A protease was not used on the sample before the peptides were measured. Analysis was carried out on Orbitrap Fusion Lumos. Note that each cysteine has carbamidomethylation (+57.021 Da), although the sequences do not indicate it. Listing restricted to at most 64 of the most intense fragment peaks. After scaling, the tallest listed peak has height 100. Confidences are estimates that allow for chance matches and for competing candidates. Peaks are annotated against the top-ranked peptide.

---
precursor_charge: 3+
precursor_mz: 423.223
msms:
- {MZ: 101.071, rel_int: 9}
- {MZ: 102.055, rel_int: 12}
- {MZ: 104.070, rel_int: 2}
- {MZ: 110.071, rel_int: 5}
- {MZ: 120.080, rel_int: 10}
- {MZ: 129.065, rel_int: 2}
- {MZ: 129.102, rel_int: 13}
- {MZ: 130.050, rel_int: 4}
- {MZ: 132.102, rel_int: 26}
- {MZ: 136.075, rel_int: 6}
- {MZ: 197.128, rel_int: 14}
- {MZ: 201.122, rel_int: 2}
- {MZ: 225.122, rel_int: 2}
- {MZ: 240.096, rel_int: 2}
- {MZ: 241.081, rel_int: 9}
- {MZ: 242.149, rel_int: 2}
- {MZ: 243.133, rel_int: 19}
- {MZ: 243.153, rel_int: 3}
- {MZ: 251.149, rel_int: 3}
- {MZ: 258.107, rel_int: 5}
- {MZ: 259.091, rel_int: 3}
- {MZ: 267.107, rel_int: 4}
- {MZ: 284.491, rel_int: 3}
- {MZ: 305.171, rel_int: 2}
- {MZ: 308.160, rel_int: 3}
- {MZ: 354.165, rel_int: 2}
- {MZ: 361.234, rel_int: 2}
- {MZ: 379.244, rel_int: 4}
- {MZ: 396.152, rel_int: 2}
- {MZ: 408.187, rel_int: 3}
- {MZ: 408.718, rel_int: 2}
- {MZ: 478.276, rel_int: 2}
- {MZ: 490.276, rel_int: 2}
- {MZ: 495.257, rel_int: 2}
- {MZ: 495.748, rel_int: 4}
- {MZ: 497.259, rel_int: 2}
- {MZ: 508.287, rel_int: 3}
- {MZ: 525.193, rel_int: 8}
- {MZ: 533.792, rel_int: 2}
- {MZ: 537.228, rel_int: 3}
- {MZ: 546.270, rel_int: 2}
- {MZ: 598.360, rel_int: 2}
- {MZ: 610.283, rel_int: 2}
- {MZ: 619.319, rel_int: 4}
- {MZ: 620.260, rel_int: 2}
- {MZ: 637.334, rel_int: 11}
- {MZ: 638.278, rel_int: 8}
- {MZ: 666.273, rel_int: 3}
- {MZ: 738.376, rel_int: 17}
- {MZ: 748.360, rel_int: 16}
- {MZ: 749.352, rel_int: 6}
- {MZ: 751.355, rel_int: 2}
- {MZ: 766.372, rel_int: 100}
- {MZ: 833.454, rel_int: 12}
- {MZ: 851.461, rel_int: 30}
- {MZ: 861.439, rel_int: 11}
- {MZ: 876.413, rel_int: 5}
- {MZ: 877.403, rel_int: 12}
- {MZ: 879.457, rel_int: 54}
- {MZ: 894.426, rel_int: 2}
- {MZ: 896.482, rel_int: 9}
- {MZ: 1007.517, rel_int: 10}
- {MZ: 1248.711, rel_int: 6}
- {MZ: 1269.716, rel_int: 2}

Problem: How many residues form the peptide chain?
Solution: Residues: 10.

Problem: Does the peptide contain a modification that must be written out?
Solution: No reportable modification.

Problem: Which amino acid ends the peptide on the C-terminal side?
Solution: Leucine or isoleucine [L/I].

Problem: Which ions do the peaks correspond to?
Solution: {"132.10": "y(1)", "379.24": "b(3)", "508.29": "b(4)", "637.33": "b(5)", "766.37": "b(6)", "879.46": "b(7)", "1007.52": "b(8)", "243.13": "y(2)-18", "361.23": "b(3)-18", "490.28": "b(4)-18", "619.32": "b(5)-18", "748.36": "b(6)-18", "749.35": "b(6)-17", "861.44": "b(7)-18", "495.26": "b(8)-18^2+", "495.75": "b(8)-17^2+", "738.38": "a(6)", "851.46": "a(7)", "240.10": "int. QE-18", "241.08": "int. EE-18", "242.15": "int. IQ", "251.15": "int. LH", "258.11": "int. QE", "259.09": "int. EE", "267.11": "int. HE", "396.15": "int. HEE", "525.19": "int. HEEE", "101.07": "imm Q", "102.06": "imm E", "110.07": "imm H"}

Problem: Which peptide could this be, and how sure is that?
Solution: KLHEEEIQEL 99%